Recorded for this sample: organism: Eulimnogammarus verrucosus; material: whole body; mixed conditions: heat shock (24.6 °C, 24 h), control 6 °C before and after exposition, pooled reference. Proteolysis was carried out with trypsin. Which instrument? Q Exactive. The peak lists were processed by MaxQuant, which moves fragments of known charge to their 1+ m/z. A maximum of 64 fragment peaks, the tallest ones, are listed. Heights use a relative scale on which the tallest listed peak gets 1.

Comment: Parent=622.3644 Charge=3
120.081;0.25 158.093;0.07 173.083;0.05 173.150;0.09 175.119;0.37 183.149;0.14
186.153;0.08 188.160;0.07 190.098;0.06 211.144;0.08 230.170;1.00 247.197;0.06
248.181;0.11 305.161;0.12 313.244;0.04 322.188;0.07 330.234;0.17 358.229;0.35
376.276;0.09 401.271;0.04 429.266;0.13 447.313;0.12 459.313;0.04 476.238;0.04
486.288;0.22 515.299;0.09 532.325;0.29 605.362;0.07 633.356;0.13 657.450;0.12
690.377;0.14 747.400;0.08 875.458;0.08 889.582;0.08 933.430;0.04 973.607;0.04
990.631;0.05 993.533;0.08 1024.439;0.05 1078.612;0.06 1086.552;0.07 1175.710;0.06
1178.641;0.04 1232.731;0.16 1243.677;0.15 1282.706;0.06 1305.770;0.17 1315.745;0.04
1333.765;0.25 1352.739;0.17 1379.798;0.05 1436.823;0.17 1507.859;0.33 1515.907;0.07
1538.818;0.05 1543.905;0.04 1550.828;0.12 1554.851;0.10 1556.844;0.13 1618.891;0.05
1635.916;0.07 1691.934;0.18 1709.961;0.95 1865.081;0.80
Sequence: (tmt)-QAGFGGQTK(tmt)PIFR - 0.99
Elemental formula: C80[13C]8H139N21[15N]2O21
Monoisotopic mass: 1864.0725 Da
Matched intensity: 66%
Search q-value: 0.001
Neutral mass: 1864.071 Da
Assignments:
175.12 y1+
322.19 y2+
532.33 y4+
889.58 y5+
990.63 y6+
1175.71 y8+
1232.73 y9+
1379.80 y10+
1436.82 y11+
1507.86 y12+
358.23 b1+
429.27 b2+
486.29 b3+
633.36 b4+
690.38 b5+
747.40 b6+
875.46 b7+
1333.77 b9+
1543.91 b11+
158.09 y1-NH3+
305.16 y2-NH3+
515.30 y4-NH3+
973.61 y6-NH3+
1315.75 b9-H2O+
330.23 a1+
401.27 a2+
605.36 a4+
1305.77 a9+
1515.91 a11+
1865.08 precursor+
183.15 int. PI-CO
211.14 int. PI
459.31 int. TK(tmt)
120.08 F immonium
230.17 tag ion